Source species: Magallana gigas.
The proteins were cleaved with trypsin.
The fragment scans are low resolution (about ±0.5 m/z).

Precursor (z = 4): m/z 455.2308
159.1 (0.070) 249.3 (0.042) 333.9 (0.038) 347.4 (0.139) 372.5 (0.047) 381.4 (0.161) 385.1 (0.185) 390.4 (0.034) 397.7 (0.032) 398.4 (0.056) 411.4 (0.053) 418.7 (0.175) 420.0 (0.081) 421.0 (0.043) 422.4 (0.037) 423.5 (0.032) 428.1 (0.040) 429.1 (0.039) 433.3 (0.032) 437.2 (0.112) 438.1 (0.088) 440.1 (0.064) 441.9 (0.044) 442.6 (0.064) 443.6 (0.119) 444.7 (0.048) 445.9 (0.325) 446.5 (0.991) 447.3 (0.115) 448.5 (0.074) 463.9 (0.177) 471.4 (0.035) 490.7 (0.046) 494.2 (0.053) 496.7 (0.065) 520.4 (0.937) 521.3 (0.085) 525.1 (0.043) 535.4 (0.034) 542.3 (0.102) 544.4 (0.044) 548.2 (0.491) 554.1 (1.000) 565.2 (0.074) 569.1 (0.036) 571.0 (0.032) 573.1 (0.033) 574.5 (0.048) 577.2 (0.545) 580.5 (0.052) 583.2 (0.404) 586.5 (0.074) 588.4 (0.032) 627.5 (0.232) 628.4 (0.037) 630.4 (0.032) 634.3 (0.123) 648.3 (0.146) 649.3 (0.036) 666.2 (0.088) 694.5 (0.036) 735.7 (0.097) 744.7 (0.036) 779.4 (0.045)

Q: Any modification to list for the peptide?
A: Modifications to report: none.

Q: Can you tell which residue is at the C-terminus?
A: K = lysine.

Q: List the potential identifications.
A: ASGDYATIISHNPDTKK, probability 0.99

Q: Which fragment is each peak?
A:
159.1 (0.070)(b2) 249.3 (0.042)(unknown) 333.9 (0.038)(unknown) 347.4 (0.139)(y9(3+)) 372.5 (0.047)(unknown) 381.4 (0.161)(b8-H2O(2+)) 385.1 (0.185)(y10(3+)) 390.4 (0.034)(unknown) 397.7 (0.032)(unknown) 398.4 (0.056)(unknown) 411.4 (0.053)(unknown) 418.7 (0.175)(y11(3+)) 420.0 (0.081)(unknown) 421.0 (0.043)(unknown) 422.4 (0.037)(unknown) 423.5 (0.032)(unknown) 428.1 (0.040)(unknown) 429.1 (0.039)(unknown) 433.3 (0.032)(unknown) 437.2 (0.112)(unknown) 438.1 (0.088)(unknown) 440.1 (0.064)(unknown) 441.9 (0.044)(unknown) 442.6 (0.064)(unknown) 443.6 (0.119)(unknown) 444.7 (0.048)(unknown) 445.9 (0.325)(unknown) 446.5 (0.991)(b9(2+)) 447.3 (0.115)(unknown) 448.5 (0.074)(unknown) 463.9 (0.177)(y8(2+)) 471.4 (0.035)(unknown) 490.7 (0.046)(unknown) 494.2 (0.053)(b5) 496.7 (0.065)(unknown) 520.4 (0.937)(y9(2+)) 521.3 (0.085)(unknown) 525.1 (0.043)(unknown) 535.4 (0.034)(unknown) 542.3 (0.102)(unknown) 544.4 (0.044)(unknown) 548.2 (0.491)(unknown) 554.1 (1.000)(y15(3+)) 565.2 (0.074)(b6) 569.1 (0.036)(unknown) 571.0 (0.032)(unknown) 573.1 (0.033)(unknown) 574.5 (0.048)(unknown) 577.2 (0.545)(y10(2+)) 580.5 (0.052)(unknown) 583.2 (0.404)(y16(3+)) 586.5 (0.074)(unknown) 588.4 (0.032)(y5) 627.5 (0.232)(y11(2+)) 628.4 (0.037)(unknown) 630.4 (0.032)(unknown) 634.3 (0.123)(unknown) 648.3 (0.146)(b7-H2O) 649.3 (0.036)(b7-H2O 13C) 666.2 (0.088)(b7) 694.5 (0.036)(unknown) 735.7 (0.097)(unknown) 744.7 (0.036)(unknown) 779.4 (0.045)(b8)

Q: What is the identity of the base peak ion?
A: m/z 554.1 corresponds to y15(3+), i.e. the last 15 residues (GDYATIISHNPDTKK), charge 3+.

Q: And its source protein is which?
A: Large ribosomal subunit protein uL2 (A0A8W8MPJ5), residues 166 to 182; it is shared, with other genes numbering 3.

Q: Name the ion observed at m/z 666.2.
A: The signal at m/z 666.2 is annotated b7: the first 7 residues (ASGDYAT), charge 1+.

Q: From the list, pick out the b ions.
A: b2, b5, b6, b7, b8 and b9.